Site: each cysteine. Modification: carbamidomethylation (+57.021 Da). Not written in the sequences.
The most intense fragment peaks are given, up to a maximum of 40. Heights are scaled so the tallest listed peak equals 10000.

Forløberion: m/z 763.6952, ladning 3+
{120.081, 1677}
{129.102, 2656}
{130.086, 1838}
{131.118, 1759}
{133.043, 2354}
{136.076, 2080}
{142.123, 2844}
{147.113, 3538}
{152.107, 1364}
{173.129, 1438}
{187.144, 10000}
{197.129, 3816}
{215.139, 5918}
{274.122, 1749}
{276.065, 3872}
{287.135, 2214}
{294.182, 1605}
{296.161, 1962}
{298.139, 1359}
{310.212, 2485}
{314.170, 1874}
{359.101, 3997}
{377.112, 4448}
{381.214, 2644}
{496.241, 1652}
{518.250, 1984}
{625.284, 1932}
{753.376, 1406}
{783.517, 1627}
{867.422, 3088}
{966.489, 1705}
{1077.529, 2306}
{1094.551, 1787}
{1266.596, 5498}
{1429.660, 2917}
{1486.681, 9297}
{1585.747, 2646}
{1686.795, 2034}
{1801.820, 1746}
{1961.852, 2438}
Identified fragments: 147.113 y1 | 294.182 y2 | 381.214 y3 | 496.241 y4 | 625.284 y5 | 753.376 y6 | 867.422 y7 | 966.489 y8 | 1094.551 y9 | 1266.596 y11 | 1429.660 y12 | 1486.681 y13 | 1585.747 y14 | 1686.795 y15 | 1801.820 y16 | 1961.852 y17 | 215.139 b2 | 129.102 y1-H2O | 130.086 y1-NH3 | 1077.529 y9-NH3 | 197.129 b2-H2O | 310.212 b3-H2O | 187.144 a2 | 274.122 internal IC | 276.065 internal CD | 359.101 internal CDT-H2O | 377.112 internal CDT | 120.081 imm F | 133.043 imm C(cam) | 136.076 imm Y
Assignment: LTICDTVGYGDQVNKEDSFK [very high, 99%]
Modified residues: only the fixed ones | Elemental formula: C98H153N25O36S | Calculated monoisotopic mass: 2288.0631 Da | Error: +0.3 ppm | Intensity explained: 84% | Precursor neutral mass: 2288.064 Da | Order not shown by the fragments: L1-T2, G10-D11

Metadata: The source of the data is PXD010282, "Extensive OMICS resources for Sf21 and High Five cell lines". The study's record names Spodoptera frugiperda and Trichoplusia ni. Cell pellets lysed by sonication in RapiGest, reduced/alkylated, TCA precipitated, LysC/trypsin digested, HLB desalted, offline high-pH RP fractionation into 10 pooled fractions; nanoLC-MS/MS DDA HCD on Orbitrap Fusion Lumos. Conditions of this sample: strain: Sf21; material: cells; extract: tryptic peptides, high pH reversed-phase prefractionated; method: MaxQuant Andromeda peak list, HCD FTMS. Enzymatic digestion was performed using trypsin. Note that fragments of known charge are reported as if singly charged.